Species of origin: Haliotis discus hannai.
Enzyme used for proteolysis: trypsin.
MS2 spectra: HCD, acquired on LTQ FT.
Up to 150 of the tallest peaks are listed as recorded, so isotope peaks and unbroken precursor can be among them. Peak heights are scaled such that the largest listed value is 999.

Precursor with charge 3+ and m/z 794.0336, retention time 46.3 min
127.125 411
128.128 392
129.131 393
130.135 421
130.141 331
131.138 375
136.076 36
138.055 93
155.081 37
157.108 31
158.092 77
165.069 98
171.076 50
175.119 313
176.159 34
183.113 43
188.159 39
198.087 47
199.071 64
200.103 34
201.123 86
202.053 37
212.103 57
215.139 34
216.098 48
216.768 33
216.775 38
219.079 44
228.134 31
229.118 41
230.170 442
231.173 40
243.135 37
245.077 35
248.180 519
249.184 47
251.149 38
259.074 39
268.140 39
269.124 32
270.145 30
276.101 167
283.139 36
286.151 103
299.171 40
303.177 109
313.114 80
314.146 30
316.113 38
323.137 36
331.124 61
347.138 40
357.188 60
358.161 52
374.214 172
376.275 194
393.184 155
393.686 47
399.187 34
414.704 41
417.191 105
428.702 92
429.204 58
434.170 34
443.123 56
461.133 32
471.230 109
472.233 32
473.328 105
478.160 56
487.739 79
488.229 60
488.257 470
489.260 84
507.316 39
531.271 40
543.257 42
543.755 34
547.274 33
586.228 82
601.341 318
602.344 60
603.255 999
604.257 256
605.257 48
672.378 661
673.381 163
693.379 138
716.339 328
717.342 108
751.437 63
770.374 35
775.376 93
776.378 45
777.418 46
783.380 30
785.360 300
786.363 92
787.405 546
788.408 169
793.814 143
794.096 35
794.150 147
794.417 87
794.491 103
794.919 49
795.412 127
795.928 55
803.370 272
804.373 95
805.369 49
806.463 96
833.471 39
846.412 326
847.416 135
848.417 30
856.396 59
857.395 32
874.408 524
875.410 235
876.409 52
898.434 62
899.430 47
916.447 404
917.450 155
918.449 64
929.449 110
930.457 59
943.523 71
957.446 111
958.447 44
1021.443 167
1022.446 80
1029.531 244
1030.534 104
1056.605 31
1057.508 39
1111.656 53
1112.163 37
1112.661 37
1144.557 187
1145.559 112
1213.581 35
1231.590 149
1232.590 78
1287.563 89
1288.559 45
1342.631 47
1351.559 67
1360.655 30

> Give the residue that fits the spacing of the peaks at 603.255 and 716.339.
The peaks are 113.084 apart, matching leucine or isoleucine (L/I) with residue mass 113.084.

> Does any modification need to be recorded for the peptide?
Yes. On the peptide: oxidation on M9.

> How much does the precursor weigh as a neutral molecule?
From (m/z − 1.00728) × 3 we get 2379.079 Da.

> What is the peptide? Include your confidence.
RMEADISAM(ox)QSDLEDAINAQR, 99%

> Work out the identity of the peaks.
175.119 is y1 +R, 303.177 is y2 +Q, 374.214 is y3 +A, 488.257 is y4 +N, 601.341 is y5 +I, 672.378 is y6 +A, 787.405 is y7 +D, 916.447 is y8 +E, 1029.531 is y9 +L, 1144.557 is y10 +D, 1231.590 is y11 +S, 417.191 is b3 +RME, 488.229 is b4 +A, 603.255 is b5 +D, 716.339 is b6 +I, 803.370 is b7 +S, 874.408 is b8 +A, 1021.443 is b9 +M(ox), 1351.559 is b12 +QSD, 157.108 is y1-H2O, 158.092 is y1-NH3, 286.151 is y2-NH3, 357.188 is y3-NH3, 471.230 is y4-NH3, 770.374 is y7-NH3, 898.434 is y8-H2O, 1213.581 is y11-H2O, 1342.631 is y12-NH3, 586.228 is b5-NH3, 785.360 is b7-H2O, 393.184 is b7-H2O 2+, 856.396 is b8-H2O, 428.702 is b8-H2O 2+, 957.446 is b9-CH4SO, 1287.563 is b12-CH4SO, 775.376 is a7, 846.412 is a8, 183.113 is int IS-H2O, 198.087 is int QS-H2O, 200.103 is int AQ, 201.123 is int IS, 215.139 is int LE-CO, 216.098 is int QS, 219.079 is int AM(ox), 228.134 is int IN, 229.118 is int DI, 243.135 is int LE, 245.077 is int ED, 276.101 is int M(ox)Q, 299.171 is int AIN, 313.114 is int QSD-H2O, 314.146 is int NAQ, 316.113 is int EAD, 331.124 is int QSD, 347.138 is int AM(ox)Q, 358.161 is int DLE, 434.170 is int SAM(ox)Q, 478.160 is int M(ox)QSD, 127.125 is reporter, 128.128 is reporter, 129.131 is reporter, 130.135 is reporter, 130.141 is reporter, 131.138 is reporter, 393.686 is b7-H2O 2+ 13C, 429.204 is b8-H2O 2+ 13C, 472.233 is y4-NH3 13C, 489.260 is y4 13C, 602.344 is y5 13C, 604.257 is b5 13C, 605.257 is b5 13C2, 673.381 is y6 13C, 717.342 is b6 13C, 776.378 is a7 13C, 786.363 is b7-H2O 13C, 788.408 is y7 13C, 804.373 is b7 13C, 847.416 is a8 13C, 848.417 is a8 13C2, 857.395 is b8-H2O 13C, 875.410 is b8 13C, 876.409 is b8 13C2, 899.430 is y8-H2O 13C, 917.450 is y8 13C, 918.449 is y8 13C2, 958.447 is b9-CH4SO 13C, 1022.446 is b9 13C, 1030.534 is y9 13C, 1145.559 is y10 13C, 1232.590 is y11 13C, 1288.559 is b12-CH4SO 13C

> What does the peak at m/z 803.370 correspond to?
The ion b7 accounts for m/z 803.370: the first 7 residues (RMEADIS), charge 1+.

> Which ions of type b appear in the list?
b3, b4, b5, b6, b7, b8, b9 and b12.

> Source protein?
Paramyosin (A0A286QYA2), residues 652 to 672.

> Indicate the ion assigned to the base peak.
The signal at m/z 603.255 is annotated b5: the first 5 residues (RMEAD), charge 1+.